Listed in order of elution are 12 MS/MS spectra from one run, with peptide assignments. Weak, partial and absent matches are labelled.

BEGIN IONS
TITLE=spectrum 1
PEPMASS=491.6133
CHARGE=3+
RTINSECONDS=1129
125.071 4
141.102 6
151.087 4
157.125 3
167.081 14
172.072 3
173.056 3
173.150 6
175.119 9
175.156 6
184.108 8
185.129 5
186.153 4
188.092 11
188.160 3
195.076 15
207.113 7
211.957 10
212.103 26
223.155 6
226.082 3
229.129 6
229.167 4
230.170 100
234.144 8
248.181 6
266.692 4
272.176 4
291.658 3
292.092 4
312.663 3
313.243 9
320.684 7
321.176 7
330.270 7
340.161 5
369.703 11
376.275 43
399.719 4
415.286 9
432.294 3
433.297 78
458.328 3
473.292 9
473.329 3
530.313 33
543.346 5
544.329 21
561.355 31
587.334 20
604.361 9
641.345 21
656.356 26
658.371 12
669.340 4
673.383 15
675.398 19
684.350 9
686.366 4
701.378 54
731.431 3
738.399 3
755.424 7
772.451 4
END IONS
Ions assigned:
376.28  y1
433.30  y2
561.36  y3
675.40  y4
772.45  y5
415.29  b2
530.31  b3
587.33  b4
701.38  b5
399.72  b6++
543.35  y3-H2O
544.33  y3-NH3
658.37  y4-NH3
755.42  y5-NH3
684.35  b5-NH3
330.27  a1
673.38  a5
172.07  int. GN
173.06  int. GD
184.11  int. NP-CO
212.10  int. NP
340.16  int. PNQ
230.17  whole tag
Suggested sequence: [TMT6plex]-KGDGNPNQGK[TMT6plex] [50%]; K[TMT6plex]GDGNPNQGK[TMT6plex] [45%]
Precursor neutral mass: 1471.818 Da

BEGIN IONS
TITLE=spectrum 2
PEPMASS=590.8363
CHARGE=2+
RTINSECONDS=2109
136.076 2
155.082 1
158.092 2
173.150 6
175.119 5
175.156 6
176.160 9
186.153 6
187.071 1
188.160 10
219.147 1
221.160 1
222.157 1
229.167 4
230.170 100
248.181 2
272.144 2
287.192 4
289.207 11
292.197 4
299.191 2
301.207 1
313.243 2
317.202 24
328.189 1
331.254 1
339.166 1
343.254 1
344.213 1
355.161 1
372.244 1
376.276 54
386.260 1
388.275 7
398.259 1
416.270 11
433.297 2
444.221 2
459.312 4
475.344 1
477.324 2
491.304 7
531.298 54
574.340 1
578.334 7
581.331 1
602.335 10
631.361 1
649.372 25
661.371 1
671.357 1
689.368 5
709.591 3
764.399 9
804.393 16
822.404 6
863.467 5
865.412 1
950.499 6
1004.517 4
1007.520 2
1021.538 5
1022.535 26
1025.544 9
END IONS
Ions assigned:
376.28  y1
491.30  y2
578.33  y3
863.47  y6
317.20  b1
602.34  b4
689.37  b5
804.39  b6
661.37  y4-H2O
671.36  b5-H2O
289.21  a1
574.34  a4
581.33  p-H2O++
230.17  whole tag
Suggested sequence: [TMT6plex]-SSPTSDK[TMT6plex] at M+1 [50%]
Precursor neutral mass: 1179.658 Da (M+1 peak)

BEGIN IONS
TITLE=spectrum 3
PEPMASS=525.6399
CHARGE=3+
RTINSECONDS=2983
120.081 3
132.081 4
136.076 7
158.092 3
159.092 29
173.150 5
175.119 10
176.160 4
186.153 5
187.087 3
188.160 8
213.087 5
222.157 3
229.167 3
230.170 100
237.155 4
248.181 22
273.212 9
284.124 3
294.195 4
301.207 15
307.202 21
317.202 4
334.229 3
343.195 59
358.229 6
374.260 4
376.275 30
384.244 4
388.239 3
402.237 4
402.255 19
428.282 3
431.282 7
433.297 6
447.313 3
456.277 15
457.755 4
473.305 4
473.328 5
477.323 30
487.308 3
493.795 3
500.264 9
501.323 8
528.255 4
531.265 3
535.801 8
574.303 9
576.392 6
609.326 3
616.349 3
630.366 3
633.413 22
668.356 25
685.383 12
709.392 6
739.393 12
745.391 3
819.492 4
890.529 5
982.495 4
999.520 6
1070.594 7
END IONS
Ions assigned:
376.28  y1
477.32  y2
576.39  y3
633.41  y4
819.49  y5
890.53  y6
317.20  b1
473.31  b2
237.16  b2++
685.38  b4
343.20  b4++
999.52  b7
500.26  b7++
456.28  b2-NH3
668.36  b4-NH3
739.39  b5-NH3
982.50  b7-NH3
213.09  int. PD
284.12  int. PDA
159.09  W immonium
230.17  whole tag
Suggested sequence: [TMT6plex]-SRPDAWGVTK[TMT6plex] [99%]
Elemental formula: C65[13C]8H117N17[15N]2O19
Precursor neutral mass: 1573.898 Da
Termini: one end was not made by the enzyme

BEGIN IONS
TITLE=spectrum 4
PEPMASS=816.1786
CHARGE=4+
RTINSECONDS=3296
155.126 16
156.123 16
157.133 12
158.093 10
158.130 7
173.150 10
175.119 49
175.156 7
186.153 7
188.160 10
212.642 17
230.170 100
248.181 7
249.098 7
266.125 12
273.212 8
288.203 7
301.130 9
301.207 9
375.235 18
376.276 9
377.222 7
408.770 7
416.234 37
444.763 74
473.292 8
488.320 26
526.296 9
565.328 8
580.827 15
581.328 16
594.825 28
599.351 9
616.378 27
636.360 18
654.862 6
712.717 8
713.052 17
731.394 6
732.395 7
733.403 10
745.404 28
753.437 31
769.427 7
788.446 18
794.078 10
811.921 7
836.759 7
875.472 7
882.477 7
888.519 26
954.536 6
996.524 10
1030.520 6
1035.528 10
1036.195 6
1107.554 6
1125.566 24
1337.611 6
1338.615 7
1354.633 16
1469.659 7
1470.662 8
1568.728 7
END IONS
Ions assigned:
175.12  y1
288.20  y2
375.24  y3
488.32  y4
616.38  y5
753.44  y6
377.22  y6++
882.48  y7
996.52  y8
1125.57  y9
1354.63  y11
1469.66  y12
1568.73  y13
301.21  b1
416.23  b2
888.52  b4
444.76  b4++
526.30  b5++
594.83  b6++
636.36  b10+++
712.72  b12+++
836.76  b15+++
158.09  y1-NH3
599.35  y5-NH3
1107.55  y9-H2O
1337.61  y11-NH3
273.21  a1
266.13  int. HQ
301.13  int. YH
473.29  int. DK[TMT6plex]
230.17  whole tag
713.05  b12+++ M+1
1338.62  y11-NH3 M+1
1470.66  y12 M+1
Suggested sequence: [TMT6plex]-ADK[TMT6plex]DYHFK[TMT6plex]VDNDENEHQLSLR at M+1 [90%]
Elemental formula: C134[13C]12H225N36[15N]3O45
Precursor neutral mass: 3260.685 Da (M+1 peak)

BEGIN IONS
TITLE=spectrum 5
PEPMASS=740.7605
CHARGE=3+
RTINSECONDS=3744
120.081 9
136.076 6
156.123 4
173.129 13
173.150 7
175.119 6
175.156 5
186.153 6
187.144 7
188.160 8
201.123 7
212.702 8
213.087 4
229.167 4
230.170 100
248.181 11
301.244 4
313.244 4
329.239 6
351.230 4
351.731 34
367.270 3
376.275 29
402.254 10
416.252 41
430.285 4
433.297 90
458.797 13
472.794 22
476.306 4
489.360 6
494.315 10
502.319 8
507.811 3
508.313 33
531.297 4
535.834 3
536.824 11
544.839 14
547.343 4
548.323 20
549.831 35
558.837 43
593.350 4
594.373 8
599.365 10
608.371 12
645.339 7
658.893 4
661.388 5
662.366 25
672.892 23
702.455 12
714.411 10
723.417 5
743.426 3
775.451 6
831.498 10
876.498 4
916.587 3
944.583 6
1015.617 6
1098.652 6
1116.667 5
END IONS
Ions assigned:
376.28  y1
433.30  y2
548.32  y3
662.37  y4
775.45  y5
876.50  y6
702.46  b2
351.73  b2++
831.50  b3
416.25  b3++
944.58  b4
472.79  b4++
1015.62  b5
508.31  b5++
1116.67  b6
558.84  b6++
608.37  b7++
672.89  b8++
723.42  b9++
531.30  y3-NH3
645.34  y4-NH3
1098.65  b6-H2O
549.83  b6-H2O++
599.37  b7-H2O++
714.41  b9-H2O++
916.59  a4
173.13  int. TV-CO
201.12  int. TV
230.17  whole tag
Suggested sequence: [TMT6plex]-K[TMT6plex]DEIATVETINN[Deamidated]GK[TMT6plex] [99%]
Elemental formula: C88[13C]12H169N20[15N]3O32
Precursor neutral mass: 2219.260 Da

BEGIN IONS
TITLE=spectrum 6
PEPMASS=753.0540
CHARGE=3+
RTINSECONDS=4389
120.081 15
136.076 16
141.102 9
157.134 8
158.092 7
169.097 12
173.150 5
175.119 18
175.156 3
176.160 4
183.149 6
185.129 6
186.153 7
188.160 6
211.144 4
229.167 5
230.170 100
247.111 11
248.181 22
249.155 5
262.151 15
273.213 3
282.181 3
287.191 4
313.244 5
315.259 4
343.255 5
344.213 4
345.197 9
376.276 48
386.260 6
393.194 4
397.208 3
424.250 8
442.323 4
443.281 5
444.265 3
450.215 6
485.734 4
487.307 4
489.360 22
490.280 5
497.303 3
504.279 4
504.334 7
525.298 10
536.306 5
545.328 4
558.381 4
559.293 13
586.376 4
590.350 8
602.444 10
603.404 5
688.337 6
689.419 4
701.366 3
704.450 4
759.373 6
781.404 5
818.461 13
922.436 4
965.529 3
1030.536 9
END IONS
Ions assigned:
175.12  y1
262.15  y2
504.28  y4
545.33  y7++
345.20  b1
444.27  b2
559.29  b3
688.34  b4
759.37  b5
922.44  b6
158.09  y1-NH3
136.08  Y immonium
230.17  whole tag
Suggested sequence: [TMT6plex]-DVDEAYMN[Deamidated]K[TMT6plex]VELESR [85%]; [TMT6plex]-DVDEAYMNK[TMT6plex]VELESR at M+1 [10%]
Elemental formula: C91[13C]8H159N21[15N]2O34S
Precursor neutral mass: 2256.140 Da

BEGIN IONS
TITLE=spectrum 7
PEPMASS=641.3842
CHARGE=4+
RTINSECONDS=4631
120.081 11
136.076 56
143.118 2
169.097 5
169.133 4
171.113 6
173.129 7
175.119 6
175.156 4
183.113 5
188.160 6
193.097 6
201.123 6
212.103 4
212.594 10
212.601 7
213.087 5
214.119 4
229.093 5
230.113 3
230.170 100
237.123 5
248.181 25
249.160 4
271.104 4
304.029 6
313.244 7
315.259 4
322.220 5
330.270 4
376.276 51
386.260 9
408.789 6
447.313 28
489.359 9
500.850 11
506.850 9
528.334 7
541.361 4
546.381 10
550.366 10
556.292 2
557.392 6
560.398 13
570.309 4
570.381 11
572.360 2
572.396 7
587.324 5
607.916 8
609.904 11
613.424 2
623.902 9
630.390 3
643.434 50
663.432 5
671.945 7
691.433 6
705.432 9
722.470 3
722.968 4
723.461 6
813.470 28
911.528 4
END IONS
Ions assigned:
376.28  y1
447.31  y2
560.40  y3
723.46  y4
408.79  b3++
506.85  b5++
550.37  b6++
623.90  b7++
705.43  b8++
813.47  b10++
541.36  b6-H2O++
911.53  b12-H2O++
330.27  a1
120.08  F immonium
136.08  Y immonium
230.17  whole tag
Suggested sequence: [TMT6plex]-KTK[TMT6plex]PVSFYTDITYLAK[TMT6plex] [65%]; K[TMT6plex]TK[TMT6plex]PVSFYTDITYLAK[TMT6plex] [35%]
Precursor neutral mass: 2561.508 Da

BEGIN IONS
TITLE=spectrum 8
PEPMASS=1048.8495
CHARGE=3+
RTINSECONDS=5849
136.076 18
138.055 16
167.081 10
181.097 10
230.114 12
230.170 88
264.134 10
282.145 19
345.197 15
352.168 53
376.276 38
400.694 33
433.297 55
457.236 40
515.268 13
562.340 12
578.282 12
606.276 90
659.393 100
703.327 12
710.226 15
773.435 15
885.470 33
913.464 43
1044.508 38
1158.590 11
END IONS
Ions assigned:
376.28  y1
433.30  y2
562.34  y3
659.39  y4
773.44  y5
345.20  b1
606.28  b3
703.33  b4
913.46  b6
1044.51  b7
578.28  a3
885.47  a6
136.08  Y immonium
230.17  whole tag
Suggested sequence: [TMT6plex]-DTC[Carbamidomethyl]PPLMLYNPTTYQMDVNPEGK[TMT6plex] at M+2 [85%]
Elemental formula: C132[13C]8H218N30[15N]2O43S3
Precursor neutral mass: 3143.527 Da (M+2 peak)

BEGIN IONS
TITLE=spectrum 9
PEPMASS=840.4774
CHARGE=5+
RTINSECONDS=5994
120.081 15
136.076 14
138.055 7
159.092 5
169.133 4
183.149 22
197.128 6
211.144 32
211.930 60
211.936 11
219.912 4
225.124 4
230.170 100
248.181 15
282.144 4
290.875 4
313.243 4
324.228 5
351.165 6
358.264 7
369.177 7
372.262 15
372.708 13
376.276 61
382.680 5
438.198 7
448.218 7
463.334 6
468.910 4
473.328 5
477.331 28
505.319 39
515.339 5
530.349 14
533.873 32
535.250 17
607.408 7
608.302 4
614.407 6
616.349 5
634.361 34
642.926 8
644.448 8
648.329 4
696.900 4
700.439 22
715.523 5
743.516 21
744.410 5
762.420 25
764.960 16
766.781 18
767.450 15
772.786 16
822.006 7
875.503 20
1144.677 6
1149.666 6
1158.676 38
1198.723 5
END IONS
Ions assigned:
376.28  y1
505.32  y2
634.36  y3
762.42  y4
875.50  y5
1198.72  y8
644.45  b2
743.52  b3
372.26  b3++
477.33  b5++
533.87  b6++
607.41  b7++
642.93  b8++
700.44  b9++
764.96  b10++
1158.68  b15++
772.79  b15+++
358.26  y1-H2O
616.35  y3-H2O
744.41  y4-H2O
372.71  y4-H2O++
1149.67  b15-H2O++
715.52  a3
169.13  int. VP-CO
183.15  int. PI-CO
197.13  int. VP
211.14  int. PI
282.14  int. PPS
324.23  int. PII
369.18  int. PPSS
120.08  F immonium
230.17  whole tag
Suggested sequence: [TMT6plex]-K[TMT6plex]GVPIIFADELDDSK[TMT6plex]PPPSSSMPLILQEEK[TMT6plex] at M+1 [99%]
Elemental formula: C179[13C]16H318N38[15N]4O56S
Precursor neutral mass: 4197.351 Da (M+1 peak)

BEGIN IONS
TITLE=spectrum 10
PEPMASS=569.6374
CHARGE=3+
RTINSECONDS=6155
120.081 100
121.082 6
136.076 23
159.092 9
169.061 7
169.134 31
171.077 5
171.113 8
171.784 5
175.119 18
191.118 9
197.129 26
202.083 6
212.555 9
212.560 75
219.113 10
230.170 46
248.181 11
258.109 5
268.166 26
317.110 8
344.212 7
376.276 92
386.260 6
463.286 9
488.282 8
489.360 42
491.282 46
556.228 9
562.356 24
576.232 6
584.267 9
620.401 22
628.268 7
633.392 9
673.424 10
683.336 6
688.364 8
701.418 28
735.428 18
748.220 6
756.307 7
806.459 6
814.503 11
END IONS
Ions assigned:
376.28  y1
489.36  y2
620.40  y3
735.43  y4
806.46  y5
202.08  b2
317.11  b3
584.27  b6
683.34  b7
268.17  int. PVA
120.08  F immonium
230.17  whole tag
Suggested sequence: SNDPVAVAFADMLK[TMT6plex] [99%]
Elemental formula: C73[13C]4H124N17[15N]O23S
Precursor neutral mass: 1705.890 Da

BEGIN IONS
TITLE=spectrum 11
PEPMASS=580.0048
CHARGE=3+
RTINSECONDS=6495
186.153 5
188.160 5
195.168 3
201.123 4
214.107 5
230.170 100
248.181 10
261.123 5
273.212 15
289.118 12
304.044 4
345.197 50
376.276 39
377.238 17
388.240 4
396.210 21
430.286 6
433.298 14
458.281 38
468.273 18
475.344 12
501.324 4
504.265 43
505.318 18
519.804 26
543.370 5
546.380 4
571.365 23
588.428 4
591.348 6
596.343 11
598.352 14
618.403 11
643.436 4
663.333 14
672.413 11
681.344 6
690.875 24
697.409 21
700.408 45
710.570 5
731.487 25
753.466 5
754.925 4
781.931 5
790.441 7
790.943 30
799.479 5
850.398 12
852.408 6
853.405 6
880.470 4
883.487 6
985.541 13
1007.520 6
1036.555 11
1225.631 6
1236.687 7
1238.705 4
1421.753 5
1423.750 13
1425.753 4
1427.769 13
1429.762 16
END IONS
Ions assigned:
376.28  y1
505.32  y2
618.40  y3
731.49  y4
519.80  y7++
697.41  y10++
345.20  b1
458.28  b2
571.37  b3
700.41  b4
799.48  b5
1007.52  b7
430.29  a2
543.37  a3
672.41  a4
230.17  whole tag
Suggested sequence: [TMT6plex]-DLLEVADILEK[TMT6plex] and a sodium ion in place of a proton (+21.982 Da), position not fixed by the fragments [90%]
Precursor neutral mass: 1736.993 Da

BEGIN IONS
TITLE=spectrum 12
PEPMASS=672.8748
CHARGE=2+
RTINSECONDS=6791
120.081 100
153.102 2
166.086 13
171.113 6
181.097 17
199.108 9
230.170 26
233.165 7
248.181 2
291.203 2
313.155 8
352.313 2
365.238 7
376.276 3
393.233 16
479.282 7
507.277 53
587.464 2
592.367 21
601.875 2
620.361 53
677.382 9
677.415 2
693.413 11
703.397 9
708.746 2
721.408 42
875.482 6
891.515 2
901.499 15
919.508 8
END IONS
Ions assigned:
166.09  y1
313.16  y2
393.23  b1
507.28  b2
620.36  b3
721.41  b4
919.51  b6
703.40  b4-H2O
901.50  b6-H2O
365.24  a1
479.28  a2
592.37  a3
693.41  a4
891.52  a6
171.11  int. TP-CO
181.10  int. TP-H2O
199.11  int. TP
120.08  F immonium
230.17  whole tag
Suggested sequence: [TMT6plex]-YNLTPTIFF [99%]
Elemental formula: C64[13C]4H98N11[15N]O16
Precursor neutral mass: 1343.735 Da
Termini: one end was not made by the enzyme

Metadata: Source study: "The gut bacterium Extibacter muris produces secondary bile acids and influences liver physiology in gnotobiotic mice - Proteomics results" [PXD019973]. The sample was obtained from Mus musculus. The sample: material: liver. Protease for the digest: trypsin. Which instrument? Q Exactive HF.